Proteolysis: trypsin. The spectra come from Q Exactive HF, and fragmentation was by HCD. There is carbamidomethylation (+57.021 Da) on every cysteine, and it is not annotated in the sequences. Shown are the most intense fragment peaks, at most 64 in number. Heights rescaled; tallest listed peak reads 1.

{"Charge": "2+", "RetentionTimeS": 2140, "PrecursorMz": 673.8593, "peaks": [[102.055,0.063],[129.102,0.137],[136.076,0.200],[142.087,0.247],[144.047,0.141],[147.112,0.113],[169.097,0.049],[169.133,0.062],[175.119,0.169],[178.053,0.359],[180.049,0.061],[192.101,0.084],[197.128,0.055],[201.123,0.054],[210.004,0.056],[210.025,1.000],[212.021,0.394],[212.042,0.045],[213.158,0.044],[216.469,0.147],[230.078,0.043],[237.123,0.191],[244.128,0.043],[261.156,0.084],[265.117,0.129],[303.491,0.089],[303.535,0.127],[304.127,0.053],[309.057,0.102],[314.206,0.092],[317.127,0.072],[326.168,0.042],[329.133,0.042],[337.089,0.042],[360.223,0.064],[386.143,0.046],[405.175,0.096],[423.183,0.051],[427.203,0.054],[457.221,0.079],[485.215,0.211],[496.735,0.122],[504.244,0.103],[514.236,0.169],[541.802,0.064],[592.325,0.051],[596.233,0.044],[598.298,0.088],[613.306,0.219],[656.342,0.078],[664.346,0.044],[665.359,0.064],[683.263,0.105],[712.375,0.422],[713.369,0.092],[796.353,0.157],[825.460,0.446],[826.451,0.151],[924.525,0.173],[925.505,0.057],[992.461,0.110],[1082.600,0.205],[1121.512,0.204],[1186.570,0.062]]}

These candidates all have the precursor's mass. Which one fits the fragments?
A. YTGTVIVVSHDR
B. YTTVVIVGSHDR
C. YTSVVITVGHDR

Select A (YTGTVIVVSHDR). Matched b and y ions: 12 for A, 7 for B and 6 for C.

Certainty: very strong, 99%
Fragment assignments: imm(Y) 136.08, y1 175.12, a2 237.12, b2 265.12, b3-H2O 304.13, int. TVI 314.21, b4-H2O 405.18, b4 423.18, y3 427.20, b5-H2O 504.24, y4 514.24, y10^2+ 541.80, y11^2+ 592.33, y5 613.31, y6 712.38, y7 825.46, y8 924.53, y10 1082.60